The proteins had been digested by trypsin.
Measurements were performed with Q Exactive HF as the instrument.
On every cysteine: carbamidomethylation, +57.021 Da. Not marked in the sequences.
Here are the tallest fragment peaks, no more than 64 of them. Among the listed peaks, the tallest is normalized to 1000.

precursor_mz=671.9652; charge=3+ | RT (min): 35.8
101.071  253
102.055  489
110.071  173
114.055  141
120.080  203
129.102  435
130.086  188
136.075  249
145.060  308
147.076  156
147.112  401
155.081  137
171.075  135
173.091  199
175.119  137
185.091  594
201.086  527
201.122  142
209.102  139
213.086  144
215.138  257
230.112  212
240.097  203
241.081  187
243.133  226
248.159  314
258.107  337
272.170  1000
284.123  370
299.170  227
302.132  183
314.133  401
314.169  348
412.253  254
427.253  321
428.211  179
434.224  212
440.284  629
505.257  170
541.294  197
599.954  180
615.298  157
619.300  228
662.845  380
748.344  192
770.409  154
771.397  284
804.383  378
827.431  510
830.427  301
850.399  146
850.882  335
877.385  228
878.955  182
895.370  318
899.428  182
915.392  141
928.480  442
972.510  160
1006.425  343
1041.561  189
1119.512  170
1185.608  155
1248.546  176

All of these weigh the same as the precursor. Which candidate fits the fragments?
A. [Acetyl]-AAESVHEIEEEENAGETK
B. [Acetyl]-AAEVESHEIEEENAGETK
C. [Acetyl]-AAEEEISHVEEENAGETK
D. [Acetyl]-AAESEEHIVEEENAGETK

B; [Acetyl]-AAEVESHEIEEENAGETK. Matching b and y ions: 14 for A, 16 for B, 13 for C and 13 for D.

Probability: 0.99
Explained peaks:
- 102.055: immonium E
- 110.071: immonium H
- 114.055: b1
- 129.102: y1-18
- 130.086: y1-17
- 147.112: y1
- 185.091: b2
- 209.102: y4-17(2+)
- 240.097: internal AGE-18
- 248.159: y2
- 258.107: internal AGE
- 314.133: b3
- 434.224: y4
- 505.257: y5
- 619.300: y6
- 748.344: y7
- 850.882: y15(2+)
- 877.385: y8
- 895.370: b8
- 915.392: y16(2+)
- 1006.425: y9
- 1119.512: y10
- 1248.546: y11